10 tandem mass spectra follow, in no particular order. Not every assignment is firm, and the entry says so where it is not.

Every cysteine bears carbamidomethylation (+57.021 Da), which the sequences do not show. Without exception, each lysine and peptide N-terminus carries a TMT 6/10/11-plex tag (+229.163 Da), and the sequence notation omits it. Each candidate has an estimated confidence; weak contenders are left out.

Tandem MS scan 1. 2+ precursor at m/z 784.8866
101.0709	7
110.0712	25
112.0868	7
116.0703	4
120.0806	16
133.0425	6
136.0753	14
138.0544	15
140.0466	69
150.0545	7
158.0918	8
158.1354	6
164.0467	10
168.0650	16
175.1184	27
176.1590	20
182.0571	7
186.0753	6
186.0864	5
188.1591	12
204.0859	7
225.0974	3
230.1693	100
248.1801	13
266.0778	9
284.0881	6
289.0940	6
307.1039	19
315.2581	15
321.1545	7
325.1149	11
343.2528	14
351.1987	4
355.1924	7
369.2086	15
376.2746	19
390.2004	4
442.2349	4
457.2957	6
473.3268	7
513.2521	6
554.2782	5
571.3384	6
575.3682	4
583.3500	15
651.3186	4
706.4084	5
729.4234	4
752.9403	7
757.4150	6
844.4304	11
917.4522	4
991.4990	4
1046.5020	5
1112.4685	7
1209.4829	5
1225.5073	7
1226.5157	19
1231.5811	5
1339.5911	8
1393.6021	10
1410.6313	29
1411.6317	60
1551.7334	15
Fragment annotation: imm. Q (101.0709), imm. R-NH3 (112.0868), imm. C(cam) (133.0425), imm. Y (136.0753), y1-NH3 (158.0918), y1 (175.1184), intact tag (230.1693), a1 (315.2581), y2-NH3 (321.1545), b1 (343.2528), b2 (457.2957), b4 (571.3384), y6 (651.3186), a5 (729.4234), b5 (757.4150), b6 (917.4522), y11 (1225.5073), y11 iso1 (1226.5157)
Candidate peptides:
1. LNGGWCGAGQYR selected as M+1 (confidence 80%)
2. something else (confidence 20%)
Precursor neutral mass: 1567.759 Da (M+1 peak)

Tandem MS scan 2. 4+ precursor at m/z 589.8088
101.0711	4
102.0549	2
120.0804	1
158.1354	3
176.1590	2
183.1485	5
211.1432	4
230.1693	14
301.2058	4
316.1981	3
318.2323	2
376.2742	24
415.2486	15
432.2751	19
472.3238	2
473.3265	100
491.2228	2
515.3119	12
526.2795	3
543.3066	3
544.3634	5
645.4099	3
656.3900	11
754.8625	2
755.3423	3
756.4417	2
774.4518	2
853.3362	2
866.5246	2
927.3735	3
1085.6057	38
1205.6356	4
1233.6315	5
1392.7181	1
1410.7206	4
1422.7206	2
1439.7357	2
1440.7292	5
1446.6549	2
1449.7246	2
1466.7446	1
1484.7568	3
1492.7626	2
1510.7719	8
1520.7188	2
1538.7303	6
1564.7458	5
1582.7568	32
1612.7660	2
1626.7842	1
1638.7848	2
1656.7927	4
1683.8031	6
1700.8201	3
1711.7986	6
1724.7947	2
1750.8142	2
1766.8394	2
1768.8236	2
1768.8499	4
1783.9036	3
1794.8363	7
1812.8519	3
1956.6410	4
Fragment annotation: imm. Q (101.0711), imm. E (102.0549), imm. F (120.0804), int. LP-CO (183.1485), int. LP (211.1432), intact tag (230.1693), b1 (301.2058), y1 (376.2742), b2 (415.2486), y2 (473.3265), a3 (515.3119), b3-NH3 (526.2795), b3 (543.3066), y3 (544.3634), y4 (645.4099), b4 (656.3900), y5-H2O (756.4417), y5 (774.4518), b6 (866.5246), a9 (1205.6356), b9 (1233.6315), b11-H2O (1449.7246), b12-H2O (1564.7458), b12 (1582.7568), y13-NH3 (1683.8031), y13 (1700.8201), b13 (1711.7986), b14-H2O (1794.8363), b14 (1812.8519)
Candidate peptides:
1. ANQLPLVTEFSDETAPK + a calcium ion in place of two protons (+37.947 Da) (site open) (confidence 90%)
Precursor neutral mass: 2355.206 Da

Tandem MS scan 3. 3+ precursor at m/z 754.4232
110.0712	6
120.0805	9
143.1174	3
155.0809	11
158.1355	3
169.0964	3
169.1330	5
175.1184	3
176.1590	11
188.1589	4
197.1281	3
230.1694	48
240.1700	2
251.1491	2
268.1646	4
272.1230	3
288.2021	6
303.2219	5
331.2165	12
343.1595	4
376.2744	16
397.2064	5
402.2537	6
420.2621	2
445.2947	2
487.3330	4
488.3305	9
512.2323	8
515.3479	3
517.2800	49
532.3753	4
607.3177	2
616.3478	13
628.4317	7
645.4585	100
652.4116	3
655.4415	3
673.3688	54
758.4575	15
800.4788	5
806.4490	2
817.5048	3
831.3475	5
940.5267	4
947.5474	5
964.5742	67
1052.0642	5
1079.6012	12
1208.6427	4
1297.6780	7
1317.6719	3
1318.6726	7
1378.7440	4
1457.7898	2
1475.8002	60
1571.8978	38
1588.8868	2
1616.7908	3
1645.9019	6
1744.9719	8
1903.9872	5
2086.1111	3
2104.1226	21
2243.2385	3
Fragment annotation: imm. F (120.0805), int. PG (155.0809), intact tag (230.1694), int. GIP (268.1646), int. DVG (272.1230), a1 (303.2219), b1 (331.2165), int. ADVG (343.1595), y1 (376.2744), int. PGLE (397.2064), b2 (402.2537), int. PGLED (512.2323), y2-NH3 (515.3479), b3 (517.2800), y2 (532.3753), b4 (616.3478), y3-NH3 (628.4317), y3 (645.4585), b5 (673.3688), y5-NH3 (800.4788), y5 (817.5048), b8 (940.5267), y6-NH3 (947.5474), y6 (964.5742), y7 (1079.6012), y8 (1208.6427), b11 (1297.6780), y10 (1378.7440), y11-H2O (1457.7898), y11 (1475.8002), y12 (1588.8868), b14 (1616.7908), y13 (1645.9019), y14 (1744.9719)
Candidate peptides:
1. TADVGIPGLEDFGDLRK (confidence 99%)
Intensity explained: 75% | Precursor neutral mass: 2260.248 Da

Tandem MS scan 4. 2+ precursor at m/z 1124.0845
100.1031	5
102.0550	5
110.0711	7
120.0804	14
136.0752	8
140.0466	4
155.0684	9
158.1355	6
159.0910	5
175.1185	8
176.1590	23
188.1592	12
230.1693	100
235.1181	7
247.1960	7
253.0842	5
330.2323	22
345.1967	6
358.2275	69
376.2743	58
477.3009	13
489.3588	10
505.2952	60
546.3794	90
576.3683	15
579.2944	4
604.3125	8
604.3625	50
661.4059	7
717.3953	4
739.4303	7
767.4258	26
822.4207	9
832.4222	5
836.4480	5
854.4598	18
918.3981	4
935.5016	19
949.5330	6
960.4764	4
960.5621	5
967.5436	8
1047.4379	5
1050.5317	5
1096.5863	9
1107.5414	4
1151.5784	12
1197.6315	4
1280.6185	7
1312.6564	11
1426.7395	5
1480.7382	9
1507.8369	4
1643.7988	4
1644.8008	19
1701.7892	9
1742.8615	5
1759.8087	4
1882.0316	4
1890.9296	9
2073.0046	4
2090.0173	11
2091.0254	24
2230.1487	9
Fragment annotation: imm. E (102.0550), imm. F (120.0804), imm. Y (136.0752), intact tag (230.1693), a1 (330.2323), b1 (358.2275), y1 (376.2743), a2 (477.3009), y2 (489.3588), b2 (505.2952), y3 (546.3794), a3 (576.3683), b3 (604.3625), y4 (661.4059), a4 (739.4303), b4 (767.4258), b5-H2O (836.4480), b5 (854.4598), b6-H2O (949.5330), b6 (967.5436), b7 (1096.5863), b8 (1197.6315), b9 (1312.6564)
Candidate peptides:
1. QFVYSLETDLCDGLK selected as M+1 (confidence 90%)
Intensity explained: 66% | Precursor neutral mass: 2246.154 Da (M+1 peak)

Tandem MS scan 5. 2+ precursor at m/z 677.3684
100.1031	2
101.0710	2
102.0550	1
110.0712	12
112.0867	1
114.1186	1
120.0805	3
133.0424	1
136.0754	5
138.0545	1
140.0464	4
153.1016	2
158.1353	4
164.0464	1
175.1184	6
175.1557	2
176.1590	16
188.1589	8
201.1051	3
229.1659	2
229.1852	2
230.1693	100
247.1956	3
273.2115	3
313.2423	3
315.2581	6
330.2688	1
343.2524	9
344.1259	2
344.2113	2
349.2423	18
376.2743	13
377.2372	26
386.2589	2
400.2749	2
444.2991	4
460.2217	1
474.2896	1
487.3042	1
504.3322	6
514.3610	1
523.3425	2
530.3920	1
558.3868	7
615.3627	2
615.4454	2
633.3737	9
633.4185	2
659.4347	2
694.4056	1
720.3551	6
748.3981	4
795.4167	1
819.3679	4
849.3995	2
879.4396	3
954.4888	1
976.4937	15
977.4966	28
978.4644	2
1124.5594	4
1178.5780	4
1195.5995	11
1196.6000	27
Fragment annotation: imm. Q (101.0710), imm. E (102.0550), imm. F (120.0805), intact tag (230.1693), int. PMD (344.1259), a1 (349.2423), y1 (376.2743), b1 (377.2372), b2 (474.2896), y2-NH3 (487.3042), y2 (504.3322), y3-H2O (615.3627), y3 (633.3737), b4 (720.3551), y4 (748.3981), b5 (849.3995), y5 (879.4396), y6 (976.4937), y6 iso1 (977.4966)
Candidate peptides:
1. FPMDEQK selected as M+1 (confidence 99%)
Intensity explained: 57% | Precursor neutral mass: 1352.722 Da (M+1 peak)

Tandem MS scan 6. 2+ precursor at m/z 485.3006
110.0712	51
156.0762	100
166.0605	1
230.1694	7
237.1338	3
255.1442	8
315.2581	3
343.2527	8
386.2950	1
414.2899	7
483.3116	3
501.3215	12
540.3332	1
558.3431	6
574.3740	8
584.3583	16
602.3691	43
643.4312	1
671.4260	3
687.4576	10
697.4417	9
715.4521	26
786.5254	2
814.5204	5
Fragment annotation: imm. H (110.0712), y1 (156.0762), intact tag (230.1694), y2-H2O (237.1338), y2 (255.1442), a1 (315.2581), b1 (343.2527), a2 (386.2950), b2 (414.2899), b3-H2O (483.3116), b3 (501.3215), a4 (574.3740), b4-H2O (584.3583), b4 (602.3691), a5 (687.4576), b5-H2O (697.4417), b5 (715.4521), a6 (786.5254), b6 (814.5204)
Candidate peptides:
1. LASTLVH (confidence 99%)
Intensity explained: 96% | Precursor neutral mass: 968.587 Da

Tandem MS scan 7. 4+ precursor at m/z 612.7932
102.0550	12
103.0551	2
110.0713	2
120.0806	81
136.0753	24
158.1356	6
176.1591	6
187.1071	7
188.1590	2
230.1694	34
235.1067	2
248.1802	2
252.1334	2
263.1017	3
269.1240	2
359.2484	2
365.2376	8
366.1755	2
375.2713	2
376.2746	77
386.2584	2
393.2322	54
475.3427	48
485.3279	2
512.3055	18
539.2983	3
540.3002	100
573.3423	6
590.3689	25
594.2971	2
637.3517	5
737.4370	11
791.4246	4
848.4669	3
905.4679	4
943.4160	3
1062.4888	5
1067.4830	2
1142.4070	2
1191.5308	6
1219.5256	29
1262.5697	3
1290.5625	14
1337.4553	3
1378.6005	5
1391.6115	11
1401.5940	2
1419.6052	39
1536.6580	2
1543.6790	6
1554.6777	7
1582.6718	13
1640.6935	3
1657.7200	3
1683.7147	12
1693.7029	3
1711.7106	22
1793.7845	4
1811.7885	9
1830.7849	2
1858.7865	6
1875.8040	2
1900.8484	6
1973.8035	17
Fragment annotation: imm. E (102.0550), imm. F (120.0806), imm. Y (136.0753), intact tag (230.1694), int. FD-CO (235.1067), int. PPG (252.1334), int. FD (263.1017), int. PGN (269.1240), y1-NH3 (359.2484), a1 (365.2376), int. PPGN (366.1755), y1 (376.2746), b1 (393.2322), y2 (475.3427), a2 (512.3055), b2 (540.3002), y3-NH3 (573.3423), y3 (590.3689), b3 (637.3517), y4 (737.4370), b5 (791.4246), y5-H2O (848.4669), b6 (905.4679), a8 (1191.5308), b8 (1219.5256), a9 (1262.5697), b9 (1290.5625), y9-H2O (1378.6005), a10 (1391.6115), b10-H2O (1401.5940), b10 (1419.6052), y10 (1543.6790), a11 (1554.6777), b11 (1582.6718), y11-NH3 (1640.6935), y11 (1657.7200), a12 (1683.7147), b12-H2O (1693.7029), b12 (1711.7106), y13-H2O (1793.7845), y13 (1811.7885), a13 (1830.7849), b13 (1858.7865), b14 (1973.8035)
Candidate peptides:
1. YFPPGNFEAEYEFDVK + a calcium ion in place of two protons (+37.947 Da) (site open) (confidence 90%)
Precursor neutral mass: 2447.144 Da

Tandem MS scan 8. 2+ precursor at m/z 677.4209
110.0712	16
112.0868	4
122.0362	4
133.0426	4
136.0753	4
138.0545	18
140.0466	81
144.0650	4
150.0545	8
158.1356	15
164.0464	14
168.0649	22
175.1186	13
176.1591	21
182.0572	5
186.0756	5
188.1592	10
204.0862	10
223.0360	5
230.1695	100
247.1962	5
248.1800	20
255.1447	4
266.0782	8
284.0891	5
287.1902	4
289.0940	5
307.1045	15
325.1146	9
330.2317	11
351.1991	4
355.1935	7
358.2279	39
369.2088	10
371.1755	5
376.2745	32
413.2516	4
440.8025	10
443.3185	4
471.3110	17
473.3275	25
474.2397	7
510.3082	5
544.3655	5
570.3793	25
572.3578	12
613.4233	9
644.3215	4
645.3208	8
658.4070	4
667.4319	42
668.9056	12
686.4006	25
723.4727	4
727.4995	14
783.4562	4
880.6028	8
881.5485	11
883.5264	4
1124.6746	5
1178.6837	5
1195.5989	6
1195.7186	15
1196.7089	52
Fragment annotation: intact tag (230.1695), a1 (330.2317), b1 (358.2279), y1 (376.2745), a2 (443.3185), b2 (471.3110), y2 (473.3275), a3 (544.3655), y3 (570.3793), b3 (572.3578), a4 (658.4070), y4 (667.4319), b4 (686.4006), b5 (783.4562)
Candidate peptides:
1. QLTNPPPK selected as M+1 (confidence 99%)
Intensity explained: 39% | Precursor neutral mass: 1352.827 Da (M+1 peak)

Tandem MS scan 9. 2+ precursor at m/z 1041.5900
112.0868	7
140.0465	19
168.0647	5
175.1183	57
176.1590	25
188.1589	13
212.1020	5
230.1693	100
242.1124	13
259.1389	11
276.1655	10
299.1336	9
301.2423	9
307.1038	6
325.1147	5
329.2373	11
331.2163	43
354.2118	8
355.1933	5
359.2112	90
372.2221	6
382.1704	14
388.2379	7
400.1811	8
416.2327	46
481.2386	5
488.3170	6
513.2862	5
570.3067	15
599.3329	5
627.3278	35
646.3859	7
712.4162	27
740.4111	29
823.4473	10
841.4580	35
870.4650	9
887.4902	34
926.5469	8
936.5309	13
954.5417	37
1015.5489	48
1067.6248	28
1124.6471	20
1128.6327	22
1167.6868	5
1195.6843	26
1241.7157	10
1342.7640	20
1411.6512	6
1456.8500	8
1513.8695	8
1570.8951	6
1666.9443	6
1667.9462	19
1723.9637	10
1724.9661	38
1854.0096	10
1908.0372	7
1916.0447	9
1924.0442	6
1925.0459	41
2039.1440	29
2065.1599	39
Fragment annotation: imm. R-NH3 (112.0868), y1 (175.1183), int. GPG (212.1020), intact tag (230.1693), int. P(ox)Q (242.1124), y2-NH3 (259.1389), y2 (276.1655), int. P(ox)QG (299.1336), a1 (331.2163), int. IGAP(ox) (355.1933), b1 (359.2112), y3-NH3 (372.2221), a2 (388.2379), int. P(ox)QGT (400.1811), b2 (416.2327), y4 (488.3170), b3 (513.2862), b4 (570.3067), a5 (599.3329), b5 (627.3278), y6 (646.3859), a6 (712.4162), b6 (740.4111), b7-H2O (823.4473), b7 (841.4580), y8-NH3 (870.4650), y8 (887.4902), a8 (926.5469), b8-H2O (936.5309), b8 (954.5417), y10 (1015.5489), b9 (1067.6248), b10 (1124.6471), y11 (1128.6327), a11 (1167.6868), b11 (1195.6843), y12 (1241.7157), y13 (1342.7640), y17 (1666.9443), y18 (1723.9637)
Candidate peptides:
1. EGPGGITLIGAP(ox)QGTVLTR (confidence 75%)
2. something else (confidence 25%)
Precursor neutral mass: 2081.165 Da

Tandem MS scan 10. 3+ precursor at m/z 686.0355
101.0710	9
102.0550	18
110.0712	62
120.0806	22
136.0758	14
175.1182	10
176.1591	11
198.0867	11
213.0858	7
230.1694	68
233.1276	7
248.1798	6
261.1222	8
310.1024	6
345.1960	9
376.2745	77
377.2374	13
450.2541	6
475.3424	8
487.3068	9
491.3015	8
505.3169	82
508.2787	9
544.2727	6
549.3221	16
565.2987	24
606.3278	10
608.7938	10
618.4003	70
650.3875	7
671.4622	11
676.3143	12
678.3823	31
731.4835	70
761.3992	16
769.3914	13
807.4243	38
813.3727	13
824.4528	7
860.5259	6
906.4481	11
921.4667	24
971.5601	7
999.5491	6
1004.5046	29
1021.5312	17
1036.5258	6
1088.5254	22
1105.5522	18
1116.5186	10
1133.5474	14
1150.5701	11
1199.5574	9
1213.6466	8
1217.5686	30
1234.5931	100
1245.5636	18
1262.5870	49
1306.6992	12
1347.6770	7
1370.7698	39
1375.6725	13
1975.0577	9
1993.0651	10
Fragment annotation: imm. E (102.0550), imm. H (110.0712), imm. F (120.0806), imm. Y (136.0758), intact tag (230.1694), y1 (376.2745), y2 (475.3424), y6++ (491.3015), y4 (671.4622), b4 (676.3143), b5 (813.3727)
Candidate peptides:
1. EAMDHPYFYPVVK selected as M+2 (confidence 70%)
2. something else (confidence 30%)
Precursor neutral mass: 2055.085 Da (M+2 peak)

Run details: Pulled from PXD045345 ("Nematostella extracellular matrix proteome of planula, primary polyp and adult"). The sample was taken from Nematostella vectensis. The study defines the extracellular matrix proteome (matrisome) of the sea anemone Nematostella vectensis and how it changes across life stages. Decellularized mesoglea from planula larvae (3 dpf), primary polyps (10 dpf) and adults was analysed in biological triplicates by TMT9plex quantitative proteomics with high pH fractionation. Protein cleavage by trypsin. The experiment used Q Exactive as its mass spectrometer.